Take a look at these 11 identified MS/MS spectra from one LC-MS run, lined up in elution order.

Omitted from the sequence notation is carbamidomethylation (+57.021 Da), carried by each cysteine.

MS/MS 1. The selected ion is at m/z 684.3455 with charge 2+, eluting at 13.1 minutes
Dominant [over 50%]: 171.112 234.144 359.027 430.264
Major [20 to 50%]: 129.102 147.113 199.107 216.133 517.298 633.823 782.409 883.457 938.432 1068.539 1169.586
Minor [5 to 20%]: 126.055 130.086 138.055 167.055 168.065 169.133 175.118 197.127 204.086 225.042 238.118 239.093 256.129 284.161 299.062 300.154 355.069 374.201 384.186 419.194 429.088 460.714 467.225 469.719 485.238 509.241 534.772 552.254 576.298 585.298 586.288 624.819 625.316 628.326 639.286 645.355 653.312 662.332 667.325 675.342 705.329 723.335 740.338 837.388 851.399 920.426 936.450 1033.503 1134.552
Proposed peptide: TPTGQTHQSPVSK
Reliability: 99%
Fragment assignments:
129.102 → y1-H2O
130.086 → y1-NH3
147.113 → y1
169.133 → int PV-CO
171.112 → a2
197.127 → int PV
199.107 → b2
216.133 → y2-H2O
234.144 → y2
238.118 → int PTG-H2O
256.129 → int PTG
284.161 → int SPV
300.154 → b3
384.186 → int PTGQ
430.264 → y4
460.714 → b9-H2O^2+
467.225 → b5-H2O
469.719 → b9^2+
485.238 → b5
509.241 → b10-H2O^2+
517.298 → y5
534.772 → y10^2+
576.298 → y11-H2O^2+
585.298 → y11^2+
586.288 → b6
624.819 → y12-H2O^2+
625.316 → y12-NH3^2+
628.326 → y6-NH3
633.823 → y12^2+
645.355 → y6
675.342 → parent-H2O^2+
705.329 → b7-H2O
723.335 → b7
782.409 → y7
851.399 → b8
883.457 → y8
920.426 → b9-H2O
938.432 → b9
1068.539 → y10
1134.552 → b11
1169.586 → y11

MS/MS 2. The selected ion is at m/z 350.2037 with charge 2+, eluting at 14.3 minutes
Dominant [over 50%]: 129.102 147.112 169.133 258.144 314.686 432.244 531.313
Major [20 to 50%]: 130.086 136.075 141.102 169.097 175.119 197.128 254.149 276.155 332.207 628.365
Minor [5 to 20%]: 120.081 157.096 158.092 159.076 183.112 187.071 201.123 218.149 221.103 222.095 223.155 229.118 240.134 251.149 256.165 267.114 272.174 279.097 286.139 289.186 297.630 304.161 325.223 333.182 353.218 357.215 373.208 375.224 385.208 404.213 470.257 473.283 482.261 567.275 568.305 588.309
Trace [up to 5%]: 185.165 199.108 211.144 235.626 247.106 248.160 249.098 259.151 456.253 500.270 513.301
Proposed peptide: APVGVEK
Reliability: 99%
Fragment assignments:
129.102 → y1-H2O
130.086 → y1-NH3
141.102 → a2
147.112 → y1
157.096 → int VG
169.097 → b2
169.133 → int PV-CO
197.128 → int PV
201.123 → int VE-CO
229.118 → int VE
254.149 → int PVG
256.165 → int VGV
258.144 → y2-H2O
276.155 → y2
286.139 → int GVE
314.686 → y6^2+
353.218 → int PVGV
357.215 → y3-H2O
375.224 → y3
385.208 → int VGVE
432.244 → y4
482.261 → int PVGVE
513.301 → y5-H2O
531.313 → y5
628.365 → y6

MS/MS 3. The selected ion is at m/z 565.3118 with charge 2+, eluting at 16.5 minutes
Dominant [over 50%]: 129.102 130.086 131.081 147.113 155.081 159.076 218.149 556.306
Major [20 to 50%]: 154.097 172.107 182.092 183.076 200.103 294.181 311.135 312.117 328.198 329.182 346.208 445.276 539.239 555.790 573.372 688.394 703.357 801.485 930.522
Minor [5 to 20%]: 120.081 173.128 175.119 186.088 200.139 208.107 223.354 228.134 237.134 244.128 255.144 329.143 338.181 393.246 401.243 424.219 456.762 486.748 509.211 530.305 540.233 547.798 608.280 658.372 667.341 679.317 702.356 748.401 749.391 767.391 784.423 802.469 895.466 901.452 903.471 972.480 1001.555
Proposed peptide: QAELDKVQAK
Reliability: 99%
Fragment assignments:
129.102 → y1-H2O
130.086 → y1-NH3
147.113 → y1
172.107 → a2
182.092 → b2-H2O
183.076 → b2-NH3
200.103 → b2
200.139 → y2-H2O
218.149 → y2
228.134 → int VQ
244.128 → int DK
311.135 → b3-H2O
312.117 → b3-NH3
328.198 → y3-H2O
329.143 → b3
329.182 → y3-NH3
346.208 → y3
401.243 → y7^2+
424.219 → b4-H2O
445.276 → y4
456.762 → y8-H2O^2+
539.239 → b5-H2O
540.233 → b5-NH3
556.306 → parent-H2O^2+
573.372 → y5
667.341 → b6-H2O
688.394 → y6
767.391 → b7-NH3
784.423 → b7
801.485 → y7
895.466 → b8-NH3
930.522 → y8
1001.555 → y9

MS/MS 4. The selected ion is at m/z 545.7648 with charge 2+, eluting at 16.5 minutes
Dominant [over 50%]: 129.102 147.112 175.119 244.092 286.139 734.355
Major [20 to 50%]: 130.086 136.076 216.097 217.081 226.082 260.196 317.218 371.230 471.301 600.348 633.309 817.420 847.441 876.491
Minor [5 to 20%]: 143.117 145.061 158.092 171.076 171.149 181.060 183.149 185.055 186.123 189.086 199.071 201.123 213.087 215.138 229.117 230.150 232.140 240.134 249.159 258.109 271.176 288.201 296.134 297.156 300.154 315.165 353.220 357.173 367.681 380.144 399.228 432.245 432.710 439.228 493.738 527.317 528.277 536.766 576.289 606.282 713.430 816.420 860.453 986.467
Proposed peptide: NEITGHTYR
Reliability: 99%
Fragment assignments:
136.076 → imm Y
158.092 → y1-NH3
175.119 → y1
216.097 → a2
226.082 → b2-H2O
244.092 → b2
296.134 → int TGH
357.173 → b3
367.681 → y6^2+
439.228 → y3
536.766 → parent-H2O^2+
576.289 → y4
633.309 → y5
734.355 → y6
847.441 → y7

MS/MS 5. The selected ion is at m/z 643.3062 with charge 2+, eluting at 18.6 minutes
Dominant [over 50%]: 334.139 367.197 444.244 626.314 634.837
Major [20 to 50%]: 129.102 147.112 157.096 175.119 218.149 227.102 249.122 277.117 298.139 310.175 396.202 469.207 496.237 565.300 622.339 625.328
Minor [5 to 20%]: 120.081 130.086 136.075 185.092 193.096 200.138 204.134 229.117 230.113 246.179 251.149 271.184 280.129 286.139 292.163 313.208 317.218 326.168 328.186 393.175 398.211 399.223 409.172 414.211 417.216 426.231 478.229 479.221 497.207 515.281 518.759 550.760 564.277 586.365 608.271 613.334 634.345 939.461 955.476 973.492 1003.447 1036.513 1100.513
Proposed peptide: KAEDTTGYAMAK
Reliability: 90%
Fragment assignments:
129.102 → y1-H2O
130.086 → y1-NH3
136.075 → imm Y
147.112 → y1
200.138 → b2
218.149 → y2
479.221 → y9^2+

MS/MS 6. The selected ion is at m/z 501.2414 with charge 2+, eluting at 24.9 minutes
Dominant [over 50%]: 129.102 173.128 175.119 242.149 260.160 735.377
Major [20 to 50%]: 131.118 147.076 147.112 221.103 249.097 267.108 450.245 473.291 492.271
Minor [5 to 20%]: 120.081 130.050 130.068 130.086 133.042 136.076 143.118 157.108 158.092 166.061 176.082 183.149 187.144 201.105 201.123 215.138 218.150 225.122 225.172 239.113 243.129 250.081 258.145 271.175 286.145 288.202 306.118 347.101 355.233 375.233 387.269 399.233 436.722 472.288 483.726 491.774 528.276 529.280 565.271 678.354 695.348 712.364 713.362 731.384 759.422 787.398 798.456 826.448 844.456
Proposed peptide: EHGLDFQR
Reliability: 99%
Fragment assignments:
120.081 → imm F
157.108 → y1-H2O
158.092 → y1-NH3
175.119 → y1
239.113 → a2
249.097 → b2-H2O
267.108 → b2
306.118 → b3-H2O
436.722 → y7^2+
450.245 → y3
565.271 → y4
678.354 → y5
735.377 → y6

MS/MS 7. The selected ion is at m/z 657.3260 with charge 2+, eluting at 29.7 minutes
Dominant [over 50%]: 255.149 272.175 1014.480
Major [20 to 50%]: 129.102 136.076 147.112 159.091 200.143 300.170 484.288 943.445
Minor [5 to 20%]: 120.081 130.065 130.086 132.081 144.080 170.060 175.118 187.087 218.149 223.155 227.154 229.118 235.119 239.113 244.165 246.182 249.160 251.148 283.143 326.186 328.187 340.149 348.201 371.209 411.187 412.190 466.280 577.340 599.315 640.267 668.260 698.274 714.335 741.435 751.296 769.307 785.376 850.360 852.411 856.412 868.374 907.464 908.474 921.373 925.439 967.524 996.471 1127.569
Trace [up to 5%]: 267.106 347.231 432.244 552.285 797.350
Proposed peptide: WLASAADDHTVK
Reliability: 99%
Fragment assignments:
129.102 → y1-H2O
130.086 → y1-NH3
147.112 → y1
159.091 → imm W
239.113 → int HT
246.182 → y2
272.175 → a2
300.170 → b2
347.231 → y3
371.209 → b3
466.280 → y4-H2O
484.288 → y4
599.315 → y5
714.335 → y6
785.376 → y7
856.412 → y8
925.439 → y9-H2O
943.445 → y9
996.471 → y10-H2O
1014.480 → y10
1127.569 → y11

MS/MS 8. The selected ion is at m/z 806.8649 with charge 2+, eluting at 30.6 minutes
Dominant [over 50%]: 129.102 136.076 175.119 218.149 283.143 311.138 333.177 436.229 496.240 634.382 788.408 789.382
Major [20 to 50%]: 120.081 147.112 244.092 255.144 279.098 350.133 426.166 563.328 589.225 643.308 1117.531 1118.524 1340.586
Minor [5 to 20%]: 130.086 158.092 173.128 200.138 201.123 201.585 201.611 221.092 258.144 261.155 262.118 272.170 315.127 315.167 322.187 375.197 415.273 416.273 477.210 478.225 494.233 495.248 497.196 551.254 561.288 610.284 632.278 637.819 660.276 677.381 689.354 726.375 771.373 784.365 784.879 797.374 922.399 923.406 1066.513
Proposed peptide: LSGCESQQLDYANK
Reliability: 90%
Fragment assignments:
129.102 → y1-H2O
130.086 → y1-NH3
136.076 → imm Y
147.112 → y1
173.128 → a2
201.123 → b2
258.144 → b3
261.155 → y2
315.167 → y3-NH3
478.225 → y4-NH3
610.284 → y5
1066.513 → y9

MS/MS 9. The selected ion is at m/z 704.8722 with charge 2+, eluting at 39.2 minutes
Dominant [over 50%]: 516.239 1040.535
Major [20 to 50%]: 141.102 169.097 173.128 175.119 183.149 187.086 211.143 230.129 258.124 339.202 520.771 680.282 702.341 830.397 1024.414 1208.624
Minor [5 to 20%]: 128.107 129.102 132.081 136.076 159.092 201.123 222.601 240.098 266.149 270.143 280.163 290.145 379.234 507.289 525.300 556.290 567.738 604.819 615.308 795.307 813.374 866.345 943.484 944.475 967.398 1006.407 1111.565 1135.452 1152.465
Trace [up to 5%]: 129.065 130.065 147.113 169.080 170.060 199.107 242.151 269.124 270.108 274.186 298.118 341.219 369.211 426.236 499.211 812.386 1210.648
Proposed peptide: VTPAPLQSVPEDR
Reliability: 99%
Fragment assignments:
141.102 → int PA-CO
169.097 → int PA
173.128 → a2
175.119 → y1
183.149 → int PL-CO
199.107 → int TP
201.123 → b2
211.143 → int PL
242.151 → int LQ
266.149 → int PAP
270.143 → int TPA
280.163 → b3-H2O
290.145 → y2
339.202 → int PLQ
341.219 → a4
369.211 → b4
379.234 → int PAPL
426.236 → int PLQS
499.211 → y4-NH3
507.289 → int PAPLQ
516.239 → y4
520.771 → y9^2+
525.300 → int PLQSV
556.290 → y10^2+
604.819 → y11^2+
615.308 → y5
702.341 → y6
812.386 → y7-H2O
813.374 → y7-NH3
830.397 → y7
943.484 → y8
1040.535 → y9
1111.565 → y10
1208.624 → y11

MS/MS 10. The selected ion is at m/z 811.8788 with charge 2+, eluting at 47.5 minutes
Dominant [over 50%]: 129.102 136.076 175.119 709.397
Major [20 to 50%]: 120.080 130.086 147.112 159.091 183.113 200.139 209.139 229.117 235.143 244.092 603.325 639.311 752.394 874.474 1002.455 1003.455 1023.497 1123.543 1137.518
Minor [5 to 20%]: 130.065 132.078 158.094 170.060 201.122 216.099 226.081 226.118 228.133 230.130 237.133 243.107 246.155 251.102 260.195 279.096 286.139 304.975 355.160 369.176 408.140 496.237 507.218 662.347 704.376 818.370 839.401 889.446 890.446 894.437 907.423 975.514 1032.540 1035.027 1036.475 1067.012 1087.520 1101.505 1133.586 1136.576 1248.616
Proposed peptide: ENMDTGTGLTPVMTR
Reliability: 99%
Fragment assignments:
158.094 → y1-NH3
175.119 → y1
216.099 → a2
226.081 → b2-H2O
244.092 → b2
603.325 → y5
704.376 → y6
874.474 → y8
975.514 → y9
1032.540 → y10
1133.586 → y11
1248.616 → y12

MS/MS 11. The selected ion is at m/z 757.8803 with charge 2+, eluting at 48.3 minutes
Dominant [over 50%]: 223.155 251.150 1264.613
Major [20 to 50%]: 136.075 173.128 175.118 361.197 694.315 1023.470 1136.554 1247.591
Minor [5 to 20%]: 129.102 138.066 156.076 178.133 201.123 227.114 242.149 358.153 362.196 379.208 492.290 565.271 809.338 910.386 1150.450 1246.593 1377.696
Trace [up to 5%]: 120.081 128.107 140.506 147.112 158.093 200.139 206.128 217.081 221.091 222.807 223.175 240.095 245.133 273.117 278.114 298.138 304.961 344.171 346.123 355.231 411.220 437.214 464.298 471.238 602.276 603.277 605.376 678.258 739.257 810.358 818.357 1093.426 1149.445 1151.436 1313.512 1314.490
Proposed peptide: HIQILTDEQFDR
Reliability: 99%
Fragment assignments:
120.081 → imm F
158.093 → y1-NH3
175.118 → y1
217.081 → int TD
223.155 → a2
242.149 → int IQ
251.150 → b2
273.117 → y2-NH3
346.123 → int TDE
355.231 → int IQI
361.197 → b3-H2O
379.208 → b3
437.214 → y3
464.298 → a4
492.290 → b4
565.271 → y4
605.376 → b5
694.315 → y5
809.338 → y6
910.386 → y7
1023.470 → y8
1136.554 → y9
1246.593 → y10-H2O
1247.591 → y10-NH3
1264.613 → y10
1377.696 → y11

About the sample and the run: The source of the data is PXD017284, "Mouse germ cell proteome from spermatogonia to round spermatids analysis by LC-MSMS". The analysed material came from Mus musculus. Sample conditions: material: male germ cells; time: round spermatids; fraction: fraction 1. Cleaved with trypsin. Setup: Q Exactive HF, HCD.